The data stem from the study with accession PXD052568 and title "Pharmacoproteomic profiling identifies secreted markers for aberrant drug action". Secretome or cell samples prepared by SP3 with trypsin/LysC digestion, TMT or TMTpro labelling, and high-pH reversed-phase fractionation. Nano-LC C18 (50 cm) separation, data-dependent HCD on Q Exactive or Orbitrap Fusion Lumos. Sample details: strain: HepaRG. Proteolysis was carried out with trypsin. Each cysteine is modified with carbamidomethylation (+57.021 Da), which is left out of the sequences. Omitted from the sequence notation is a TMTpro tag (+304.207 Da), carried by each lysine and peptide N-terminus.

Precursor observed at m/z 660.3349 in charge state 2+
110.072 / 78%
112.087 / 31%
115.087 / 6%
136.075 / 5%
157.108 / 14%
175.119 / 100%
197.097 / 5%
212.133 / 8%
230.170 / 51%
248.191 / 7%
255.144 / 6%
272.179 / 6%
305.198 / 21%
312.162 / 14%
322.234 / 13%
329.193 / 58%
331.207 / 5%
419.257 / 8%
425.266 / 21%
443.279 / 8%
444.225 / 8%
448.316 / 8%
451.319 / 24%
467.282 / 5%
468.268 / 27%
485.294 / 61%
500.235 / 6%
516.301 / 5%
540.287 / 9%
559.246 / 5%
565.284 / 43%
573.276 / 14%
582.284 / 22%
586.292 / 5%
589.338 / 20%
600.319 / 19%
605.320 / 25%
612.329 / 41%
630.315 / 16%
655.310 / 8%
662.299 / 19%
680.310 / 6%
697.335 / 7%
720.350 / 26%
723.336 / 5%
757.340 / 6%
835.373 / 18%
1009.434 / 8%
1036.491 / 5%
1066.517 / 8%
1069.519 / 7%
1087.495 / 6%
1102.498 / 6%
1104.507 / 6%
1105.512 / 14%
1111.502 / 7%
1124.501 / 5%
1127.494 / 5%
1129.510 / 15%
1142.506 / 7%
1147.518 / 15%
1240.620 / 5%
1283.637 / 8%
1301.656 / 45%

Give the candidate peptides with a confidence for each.
1. NADDDRGPR [99%]

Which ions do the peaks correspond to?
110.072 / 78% [?]
112.087 / 31% [immonium R-NH3]
115.087 / 6% [?]
136.075 / 5% [?]
157.108 / 14% [y1-H2O]
175.119 / 100% [y1]
197.097 / 5% [?]
212.133 / 8% [?]
230.170 / 51% [?]
248.191 / 7% [?]
255.144 / 6% [y2-NH3]
272.179 / 6% [?]
305.198 / 21% [?]
312.162 / 14% [y3-NH3]
322.234 / 13% [?]
329.193 / 58% [y3]
331.207 / 5% [?]
419.257 / 8% [b1]
425.266 / 21% [?]
443.279 / 8% [?]
444.225 / 8% [?]
448.316 / 8% [?]
451.319 / 24% [?]
467.282 / 5% [y4-H2O]
468.268 / 27% [y4-NH3]
485.294 / 61% [y4]
500.235 / 6% [?]
516.301 / 5% [?]
540.287 / 9% [?]
559.246 / 5% [?]
565.284 / 43% [?]
573.276 / 14% [b8 2+]
582.284 / 22% [?]
586.292 / 5% [?]
589.338 / 20% [?]
600.319 / 19% [y5]
605.320 / 25% [b3]
612.329 / 41% [?]
630.315 / 16% [?]
655.310 / 8% [?]
662.299 / 19% [?]
680.310 / 6% [?]
697.335 / 7% [y6-H2O]
720.350 / 26% [b4]
723.336 / 5% [?]
757.340 / 6% [?]
835.373 / 18% [b5]
1009.434 / 8% [?]
1036.491 / 5% [?]
1066.517 / 8% [?]
1069.519 / 7% [?]
1087.495 / 6% [?]
1102.498 / 6% [?]
1104.507 / 6% [?]
1105.512 / 14% [?]
1111.502 / 7% [?]
1124.501 / 5% [?]
1127.494 / 5% [?]
1129.510 / 15% [?]
1142.506 / 7% [?]
1147.518 / 15% [?]
1240.620 / 5% [?]
1283.637 / 8% [?]
1301.656 / 45% [?]

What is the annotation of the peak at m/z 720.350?
That's b4 at m/z 720.350, in other words the first 4 residues (NADD), charge 1+.

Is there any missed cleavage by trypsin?
1 in total, after R6.